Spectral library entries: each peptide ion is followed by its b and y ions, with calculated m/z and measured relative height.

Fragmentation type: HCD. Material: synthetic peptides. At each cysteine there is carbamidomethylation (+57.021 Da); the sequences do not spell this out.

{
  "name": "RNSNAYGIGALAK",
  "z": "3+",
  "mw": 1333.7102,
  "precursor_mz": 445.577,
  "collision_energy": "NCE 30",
  "mz": [543.263, 629.398, 459.293, 472.226, 763.348, 218.150, 792.461, 572.377, 331.234, 147.113, 706.327, 358.183, 236.617, 402.271, 272.135, 271.151, 863.499, 396.734],
  "intensity": [100, 69, 50, 39, 29, 13, 13, 13, 9, 8, 7, 5, 5, 4, 4, 3, 1, 1],
  "annotation": ["b5", "y7", "y5", "b4", "b7", "y2", "y8", "y6", "y3", "y1", "b6", "b3", "b4++", "y4", "b5++", "b2", "y9", "y8++"]
}

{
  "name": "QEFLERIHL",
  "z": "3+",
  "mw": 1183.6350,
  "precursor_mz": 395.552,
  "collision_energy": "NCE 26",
  "mz": [464.274, 390.740, 334.198, 667.389, 132.102, 269.161, 780.473, 528.795, 538.346, 527.277, 269.677, 382.245],
  "intensity": [100, 97, 46, 37, 27, 18, 16, 9, 8, 6, 5, 4],
  "annotation": ["y7++", "y6++", "y5++", "y5", "y1", "y2", "y6", "y8++", "y4", "b8++", "y4++", "y3"]
}

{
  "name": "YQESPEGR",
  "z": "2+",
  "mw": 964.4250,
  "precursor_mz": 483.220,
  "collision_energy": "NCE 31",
  "mz": [674.310, 545.268, 292.129, 458.236, 232.140, 802.369, 229.622, 421.172, 175.119, 273.138, 361.183, 401.688],
  "intensity": [100, 46, 35, 27, 14, 14, 9, 6, 4, 3, 3, 1],
  "annotation": ["y6", "y5", "b2", "y4", "y2", "y7", "y4++", "b3", "y1", "y5++", "y3", "y7++"]
}

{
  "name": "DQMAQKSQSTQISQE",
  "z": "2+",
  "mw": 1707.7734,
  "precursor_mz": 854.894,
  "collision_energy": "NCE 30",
  "mz": [244.093, 363.151, 276.119, 375.133, 1233.553, 446.170, 1346.637, 917.415, 476.235, 574.229, 617.280, 1334.655, 789.356, 1135.559, 1004.447, 1105.494, 673.822, 702.324, 459.211, 1263.618, 604.294, 1433.669, 717.338, 1465.695, 553.251, 148.060, 705.341, 792.373],
  "intensity": [100, 64, 43, 42, 25, 25, 22, 22, 17, 15, 14, 13, 13, 11, 11, 10, 9, 9, 8, 7, 6, 6, 5, 5, 4, 3, 3, 2],
  "annotation": ["b2", "y3", "y2", "b3", "b11", "b4", "b12", "b8", "y4", "b5", "b11++", "y12", "b7", "y10", "b9", "b10", "b12++", "b6", "b8++", "y11", "y5", "b13", "b13++", "y13", "b10++", "y1", "y6", "y7"]
}

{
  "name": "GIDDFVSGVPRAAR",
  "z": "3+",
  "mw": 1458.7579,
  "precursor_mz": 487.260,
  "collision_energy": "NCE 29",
  "mz": [645.333, 530.307, 587.820, 456.772, 407.238, 171.113, 363.722, 286.140, 175.119, 285.677, 401.167, 570.347, 335.211, 813.469, 548.235, 317.193, 726.437, 912.537, 647.304, 246.156],
  "intensity": [100, 29, 26, 26, 19, 13, 4, 4, 3, 2, 2, 1, 1, 1, 1, 1, 1, 1, 1, 1],
  "annotation": ["y12++", "y10++", "y11++", "y9++", "y8++", "b2", "y7++", "b3", "y1", "y5++", "b4", "y5", "y6++", "y8", "b5", "y3", "y7", "y9", "b6", "y2"]
}

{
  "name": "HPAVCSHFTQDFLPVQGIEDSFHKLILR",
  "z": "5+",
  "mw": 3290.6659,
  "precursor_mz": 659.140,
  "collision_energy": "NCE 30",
  "mz": [640.777, 714.312, 876.494, 770.854, 584.665, 778.433, 714.404, 827.967, 629.351, 235.119, 507.316, 685.893, 175.119, 583.264, 514.371, 564.830, 1257.695, 401.287, 642.466, 288.203, 519.235, 1128.652, 622.360, 390.266, 546.589, 1013.625, 1427.801, 476.544, 427.521, 306.156, 405.224],
  "intensity": [100, 83, 62, 58, 57, 50, 50, 18, 15, 12, 9, 9, 8, 8, 7, 6, 5, 5, 4, 4, 4, 3, 3, 3, 3, 3, 3, 2, 1, 1, 1],
  "annotation": ["b11++", "b12++", "y15++", "b13++", "y15+++", "y13++", "y12++", "y14++", "y10++", "b2", "y8++", "y11++", "y1", "b10++", "y4", "y9++", "y10", "y3", "y5", "y2", "b9++", "y9", "y16+++", "y6++", "b14+++", "y8", "y12", "b12+++", "b11+++", "b3", "b4"]
}

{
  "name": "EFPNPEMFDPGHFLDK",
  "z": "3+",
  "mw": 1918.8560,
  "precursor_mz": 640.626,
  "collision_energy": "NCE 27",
  "mz": [716.832, 407.216, 822.380, 813.425, 773.853, 277.118, 1206.561, 1075.521, 668.306, 1432.657, 928.452, 464.730],
  "intensity": [100, 56, 44, 39, 11, 11, 10, 9, 8, 7, 7, 5],
  "annotation": ["y12++", "y7++", "y14++", "y7", "y13++", "b2", "y10", "y9", "y11++", "y12", "y8", "y8++"]
}

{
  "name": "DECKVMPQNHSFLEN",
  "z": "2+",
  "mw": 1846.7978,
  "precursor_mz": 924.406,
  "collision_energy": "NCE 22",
  "mz": [858.379, 1085.501, 763.311, 793.858, 632.271, 802.371, 1216.542, 866.893, 737.316, 533.202, 746.347, 1315.610, 405.107, 375.187, 1239.525, 609.288, 860.390, 1102.466, 988.423, 988.448, 663.782, 262.103, 1326.557, 522.256, 133.061],
  "intensity": [100, 64, 63, 36, 28, 20, 16, 16, 11, 9, 7, 7, 6, 5, 5, 5, 4, 4, 3, 3, 3, 3, 3, 2, 2],
  "annotation": ["b14++", "y9", "b6", "b13++", "b5", "y13++", "y10", "y14++", "b12++", "b4", "y6", "y11", "b3", "y3", "b10", "y5", "y7", "b9", "b8", "y8", "b11++", "y2", "b11", "y4", "y1"]
}

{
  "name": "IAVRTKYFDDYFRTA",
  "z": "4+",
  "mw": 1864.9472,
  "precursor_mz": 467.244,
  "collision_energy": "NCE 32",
  "mz": [494.272, 584.962, 347.204, 605.317, 657.336, 772.362, 887.389, 561.283, 185.128, 547.803, 490.290, 1034.458, 669.441, 416.756, 191.103, 247.640, 832.504, 329.171, 440.298, 403.880, 979.572],
  "intensity": [100, 48, 33, 26, 26, 19, 14, 11, 10, 8, 6, 6, 6, 4, 4, 3, 3, 2, 2, 2, 2],
  "annotation": ["y4", "y14+++", "y3", "b10++", "y5", "y6", "y7", "y13+++", "b2", "b9++", "b8++", "y8", "b6", "b7++", "y2", "y4++", "b7", "y5++", "b4", "b10+++", "b8"]
}

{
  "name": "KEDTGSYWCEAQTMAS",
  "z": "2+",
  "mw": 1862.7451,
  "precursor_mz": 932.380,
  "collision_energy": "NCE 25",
  "mz": [778.820, 781.336, 967.416, 879.859, 844.340, 1327.526, 618.273, 1127.446, 1256.489, 728.296, 308.127, 409.175, 1455.584, 537.234, 177.087, 897.344, 664.267, 1083.423, 628.748, 474.219, 373.172, 608.271, 531.241, 737.313, 1556.632, 106.050],
  "intensity": [100, 46, 44, 33, 25, 24, 20, 19, 18, 18, 16, 16, 16, 13, 11, 11, 11, 9, 8, 8, 8, 6, 5, 4, 3, 3],
  "annotation": ["b13++", "b7", "b8", "b15++", "b14++", "b11", "b6", "b9", "b10", "b12++", "y3", "y4", "b12", "y5", "y2", "y8", "b11++", "y9", "b10++", "b4", "b3", "y6", "b5", "y7", "b13", "y1"]
}